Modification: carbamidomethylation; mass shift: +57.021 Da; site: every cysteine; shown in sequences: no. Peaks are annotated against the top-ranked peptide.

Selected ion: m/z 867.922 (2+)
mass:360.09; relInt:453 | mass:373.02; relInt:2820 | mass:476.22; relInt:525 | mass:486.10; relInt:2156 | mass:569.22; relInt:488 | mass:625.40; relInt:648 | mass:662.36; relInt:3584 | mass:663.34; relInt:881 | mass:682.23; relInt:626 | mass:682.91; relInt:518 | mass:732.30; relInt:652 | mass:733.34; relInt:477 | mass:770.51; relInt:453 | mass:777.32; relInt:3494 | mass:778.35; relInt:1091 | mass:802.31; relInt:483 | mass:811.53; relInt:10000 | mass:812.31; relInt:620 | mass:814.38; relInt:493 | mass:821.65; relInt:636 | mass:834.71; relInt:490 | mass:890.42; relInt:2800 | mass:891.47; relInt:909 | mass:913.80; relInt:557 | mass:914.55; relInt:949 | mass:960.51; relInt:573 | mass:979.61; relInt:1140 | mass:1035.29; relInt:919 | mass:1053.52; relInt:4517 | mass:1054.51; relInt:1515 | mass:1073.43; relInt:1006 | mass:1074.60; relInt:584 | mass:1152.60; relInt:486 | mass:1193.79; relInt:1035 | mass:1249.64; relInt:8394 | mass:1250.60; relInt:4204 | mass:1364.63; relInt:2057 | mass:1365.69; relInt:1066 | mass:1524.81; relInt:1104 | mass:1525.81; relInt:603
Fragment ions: 476.22 y4+ | 662.36 y6+ +GE | 777.32 y7+ +D | 890.42 y8+ +I | 1053.52 y9+ +Y | 1152.60 y10+ +V | 1249.64 y11+ +P | 625.40 y11++ | 1364.63 y12+ +D | 682.91 y12++ | 1524.81 y13+ +C | 811.53 y14++ +P | 486.10 b4+ | 682.23 b6+ +PV | 1073.43 b9+ +YID | 802.31 y14-H2O++ | 663.34 y6+ iso1 | 778.35 y7+ iso1 | 891.47 y8+ iso1 | 1054.51 y9+ iso1 | 1074.60 b9+ iso1 | 1250.60 y11+ iso1 | 1365.69 y12+ iso1 | 1525.81 y13+ iso1
Suggested sequence: IPCDPVYIDGETISR
ID confidence: confident
Other possibilities: none found
Modifications: only the fixed ones; Matched intensity: 81%; From protein: Serine protease, subtilase family active site (mhp287, Q601B5); Location: 436-450; Measured neutral mass: 1733.829 Da

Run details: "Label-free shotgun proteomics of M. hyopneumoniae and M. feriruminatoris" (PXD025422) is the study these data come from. The study's record names Mesomycoplasma hyopneumoniae 232 and Mycoplasma feriruminatoris. Experimental condition: strain: 232; material: cells; medium: Hayflick medium without glucose with 0.5% sodium pyruvate; time: 48 h growth. Protease used: trypsin. Mass spectrometer LTQ Orbitrap Velos, fragmentation CID. Low-resolution MS/MS; allow 0.5 m/z on fragment masses.